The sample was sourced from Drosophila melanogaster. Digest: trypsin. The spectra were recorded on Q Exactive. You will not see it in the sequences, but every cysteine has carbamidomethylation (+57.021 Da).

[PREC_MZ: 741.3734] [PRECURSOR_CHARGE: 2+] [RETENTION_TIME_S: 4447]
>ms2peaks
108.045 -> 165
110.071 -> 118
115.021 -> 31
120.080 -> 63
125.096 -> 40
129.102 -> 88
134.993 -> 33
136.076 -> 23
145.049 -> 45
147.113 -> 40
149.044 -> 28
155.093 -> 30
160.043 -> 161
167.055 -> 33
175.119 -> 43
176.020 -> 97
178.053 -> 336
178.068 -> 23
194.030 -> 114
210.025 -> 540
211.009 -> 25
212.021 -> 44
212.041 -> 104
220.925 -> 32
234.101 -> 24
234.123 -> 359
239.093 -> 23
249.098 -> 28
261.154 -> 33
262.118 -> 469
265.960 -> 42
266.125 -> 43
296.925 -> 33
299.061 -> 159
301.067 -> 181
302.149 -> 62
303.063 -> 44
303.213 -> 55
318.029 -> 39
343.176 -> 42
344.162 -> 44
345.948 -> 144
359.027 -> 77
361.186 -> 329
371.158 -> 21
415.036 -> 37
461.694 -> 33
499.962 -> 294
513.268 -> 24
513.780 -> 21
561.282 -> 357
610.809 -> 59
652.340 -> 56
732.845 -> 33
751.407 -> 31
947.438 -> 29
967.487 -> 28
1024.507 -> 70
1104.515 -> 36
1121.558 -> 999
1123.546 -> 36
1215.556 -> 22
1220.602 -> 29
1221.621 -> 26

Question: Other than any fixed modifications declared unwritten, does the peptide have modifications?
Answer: No.

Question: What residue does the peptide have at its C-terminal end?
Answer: Residue: arginine (R).

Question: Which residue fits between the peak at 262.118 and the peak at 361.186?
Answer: Gap 99.068: valine (V), residue mass 99.068.

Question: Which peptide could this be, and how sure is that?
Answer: NFVPGSEVYGEKR (firm, 99%)

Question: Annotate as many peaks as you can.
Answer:
175.119: y1
303.213: y2
652.340: y5
751.407: y6
967.487: y8
1024.507: y9
1121.558: y10
561.282: y10(2+)
262.118: b2
361.186: b3
343.176: b3-H2O
344.162: b3-NH3
234.123: a2
371.158: PGSE internal
120.080: imm F
136.076: imm Y

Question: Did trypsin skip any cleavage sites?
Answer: The enzyme failed to cut after K12, giving a count of 1.